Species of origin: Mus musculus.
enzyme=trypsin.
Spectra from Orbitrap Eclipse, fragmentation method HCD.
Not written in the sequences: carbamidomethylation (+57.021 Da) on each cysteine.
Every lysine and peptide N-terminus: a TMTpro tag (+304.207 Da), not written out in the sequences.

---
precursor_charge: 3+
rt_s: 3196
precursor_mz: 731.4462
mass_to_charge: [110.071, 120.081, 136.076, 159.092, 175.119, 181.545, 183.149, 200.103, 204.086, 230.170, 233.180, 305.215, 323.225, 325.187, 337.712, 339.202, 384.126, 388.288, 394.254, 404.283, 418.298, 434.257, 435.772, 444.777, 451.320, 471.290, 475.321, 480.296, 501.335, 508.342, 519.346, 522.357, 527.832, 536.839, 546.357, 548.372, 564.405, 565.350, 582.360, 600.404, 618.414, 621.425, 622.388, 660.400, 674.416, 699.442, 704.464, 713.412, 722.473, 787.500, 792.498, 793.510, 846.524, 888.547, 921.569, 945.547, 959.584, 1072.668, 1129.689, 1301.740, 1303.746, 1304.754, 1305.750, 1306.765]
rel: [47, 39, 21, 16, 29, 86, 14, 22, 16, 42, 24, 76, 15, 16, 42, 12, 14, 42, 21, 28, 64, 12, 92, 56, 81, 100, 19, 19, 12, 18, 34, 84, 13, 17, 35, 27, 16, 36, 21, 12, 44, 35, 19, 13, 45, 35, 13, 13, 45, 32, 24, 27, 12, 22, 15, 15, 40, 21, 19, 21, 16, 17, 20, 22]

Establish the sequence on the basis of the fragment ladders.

The neutral mass is 2191.317 Da for the 3+ precursor at m/z 731.4462.

y series, read from the C-terminus, beginning at water plus a proton (19.018):
y2 522.357: +503.339 = a mass that would fit A + K(+304.21)
y3 621.425: +99.068 = V
y4 722.473: +101.048 = T
y5 793.510: +71.037 = A
y6 921.569: +128.059 = Q
Remainder from the last y ion to MH+: 1270.76 = unidentified residues

The b series is read from the N-terminus and starts from a proton (1.007):
b1 418.298: +417.291 = L/I with the terminal +304.21
b2 546.357: +128.059 = Q
b3 674.416: +128.059 = Q
b4 787.500: +113.084 = L/I
b5 888.547: +101.047 = T
b6 959.584: +71.037 = A
b7 1072.668: +113.084 = L/I
b8 1129.689: +57.021 = G

Across the two ladders, b 1129.689 to the complement of y 921.569: 142.07 = tentatively A + A

That gives LQQLTALG<142.07>QATV<503.339>; these steps do not settle the rest. Mass does not tell L from I, so L stands for either.

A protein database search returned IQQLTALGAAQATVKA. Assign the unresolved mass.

The gap of 142.07 is AA, calculated 142.074.
The gap of 503.339 is K[+304.2071]A, calculated 503.339.
The peptide's calculated mass is 2191.319 Da.

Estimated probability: 0.99
What each peak is:
m/z 200.103: int GAA
m/z 305.215: intact tag
m/z 418.298: b1
m/z 522.357: y2
m/z 546.357: b2
m/z 621.425: y3
m/z 674.416: b3
m/z 704.464: y4-H2O
m/z 722.473: y4
m/z 787.500: b4
m/z 793.510: y5
m/z 888.547: b5
m/z 921.569: y6
m/z 959.584: b6
m/z 1072.668: b7
m/z 1129.689: b8